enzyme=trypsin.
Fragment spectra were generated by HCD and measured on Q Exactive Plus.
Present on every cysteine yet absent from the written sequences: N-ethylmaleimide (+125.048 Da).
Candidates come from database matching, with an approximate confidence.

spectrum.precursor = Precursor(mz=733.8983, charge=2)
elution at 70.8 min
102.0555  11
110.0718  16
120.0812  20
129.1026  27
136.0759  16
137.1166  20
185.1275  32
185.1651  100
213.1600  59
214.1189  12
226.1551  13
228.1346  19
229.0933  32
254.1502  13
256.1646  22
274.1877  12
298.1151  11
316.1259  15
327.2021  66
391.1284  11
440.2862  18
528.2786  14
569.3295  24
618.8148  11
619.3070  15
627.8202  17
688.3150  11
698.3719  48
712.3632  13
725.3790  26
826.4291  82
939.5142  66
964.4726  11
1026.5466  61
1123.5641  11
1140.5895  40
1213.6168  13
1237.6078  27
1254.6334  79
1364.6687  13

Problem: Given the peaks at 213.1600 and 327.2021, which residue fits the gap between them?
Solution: A difference of 114.0421 is observed; it matches asparagine (N), residue mass 114.0429.

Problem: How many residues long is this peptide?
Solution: Length: 13 residues.

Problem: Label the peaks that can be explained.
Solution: 185.1275: y1+ +R[+10.0083] | 256.1646: y2+ +A | 440.2862: y4+ +IA | 569.3295: y5+ +E | 698.3719: y6+ +E | 826.4291: y7+ +Q | 939.5142: y8+ +L | 1026.5466: y9+ +S | 1254.6334: y11+ +NN | 627.8202: y11++ | 213.1600: b2+ +IV | 327.2021: b3+ +N | 528.2786: b5+ +NS | 1140.5895: b10+ | 1237.6078: y11-NH3+ | 618.8148: y11-H2O++ | 619.3070: y11-NH3++ | 1123.5641: b10-NH3+ | 185.1651: a2+ | 725.3790: prec-NH3++ | 214.1189: VN internal | 229.0933: NN internal | 298.1151: NNS-H2O internal | 316.1259: NNS internal | 102.0555: imm(E)

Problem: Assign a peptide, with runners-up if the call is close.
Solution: IVNNSLQEEIAAR[+10.0083]
Chance of being right: 99%
Other contenders: none close

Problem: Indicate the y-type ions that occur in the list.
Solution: y1, y2, y4, y5, y6, y7, y8, y9 and y11.

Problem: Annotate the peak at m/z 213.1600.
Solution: The peak at m/z 213.1600 is the ion b2+, which here means the first 2 residues (IV), charge 1+.